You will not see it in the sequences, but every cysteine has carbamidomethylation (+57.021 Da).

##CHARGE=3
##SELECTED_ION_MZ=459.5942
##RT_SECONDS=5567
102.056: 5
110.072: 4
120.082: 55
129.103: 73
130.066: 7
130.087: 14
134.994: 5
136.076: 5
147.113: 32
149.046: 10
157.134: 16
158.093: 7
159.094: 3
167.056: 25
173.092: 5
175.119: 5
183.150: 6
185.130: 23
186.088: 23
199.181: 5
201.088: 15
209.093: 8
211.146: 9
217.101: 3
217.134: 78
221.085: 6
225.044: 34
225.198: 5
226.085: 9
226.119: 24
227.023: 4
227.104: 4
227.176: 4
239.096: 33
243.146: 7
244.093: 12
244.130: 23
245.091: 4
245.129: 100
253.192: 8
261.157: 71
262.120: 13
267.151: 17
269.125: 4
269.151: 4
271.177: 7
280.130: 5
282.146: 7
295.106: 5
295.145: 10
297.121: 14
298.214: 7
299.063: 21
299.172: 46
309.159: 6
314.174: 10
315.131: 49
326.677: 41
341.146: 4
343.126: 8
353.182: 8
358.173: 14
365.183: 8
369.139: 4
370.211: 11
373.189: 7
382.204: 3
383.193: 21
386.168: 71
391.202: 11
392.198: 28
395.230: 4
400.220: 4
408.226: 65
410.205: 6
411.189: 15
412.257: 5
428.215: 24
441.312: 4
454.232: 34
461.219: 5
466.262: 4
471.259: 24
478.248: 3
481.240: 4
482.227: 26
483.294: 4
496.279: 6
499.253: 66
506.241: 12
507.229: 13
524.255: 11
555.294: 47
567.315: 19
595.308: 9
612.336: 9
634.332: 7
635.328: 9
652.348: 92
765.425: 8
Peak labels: y(1)+ +K at 147.113 | y(2)+ +N at 261.157 | y(3)+ +F at 408.226 | y(4)+ +F at 555.294 | y(5)+ +P at 652.348 | y(5)++ at 326.677 | y(6)+ +L at 765.425 | b(2)+ +IA at 185.130 | b(3)+ +E at 314.174 | b(4)+ +N at 428.215 | b(5)+ +A at 499.253 | b(6)+ +L at 612.336 | y(1)-H2O+ at 129.103 | y(1)-NH3+ at 130.087 | y(2)-H2O+ at 243.146 | y(2)-NH3+ at 244.130 | y(3)-NH3+ at 391.202 | b(4)-H2O+ at 410.205 | b(4)-NH3+ at 411.189 | b(5)-H2O+ at 481.240 | b(5)-NH3+ at 482.227 | b(6)-NH3+ at 595.308 | a(2)+ at 157.134 | a(4)+ at 400.220 | a(5)+ at 471.259 | internal AEN-H2O at 297.121 | internal ALL at 298.214 | internal NAL at 299.172 | internal AEN at 315.131 | internal AENA at 386.168 | internal PFF at 392.198 | internal NALL at 412.257 | internal PFFN at 506.241 | immonium E at 102.056 | immonium F at 120.082
Candidates, best first:
1. IAENALLPFFNK | 99%
PTMs: none
Calculated mass: 1375.7500 Da
Share of listed intensity explained: 57%
Cleavages seen: 10 of 11
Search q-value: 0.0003
Source protein: Hemerythrin-like domain-containing protein (KsCSTR_33310, Q1Q4G9)
Position in protein: 78-89
Taxon: Kuenenia stuttgartiensis
Precursor neutral mass: 1375.761 Da
Order not shown by the fragments: I1-A2

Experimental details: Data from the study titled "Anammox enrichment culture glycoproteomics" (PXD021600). The study's record names Candidatus Kuenenia stuttgartensis and Candidatus Brocadia sapporoensis. enzyme=trypsin. Run on Q Exactive, fragmented with HCD.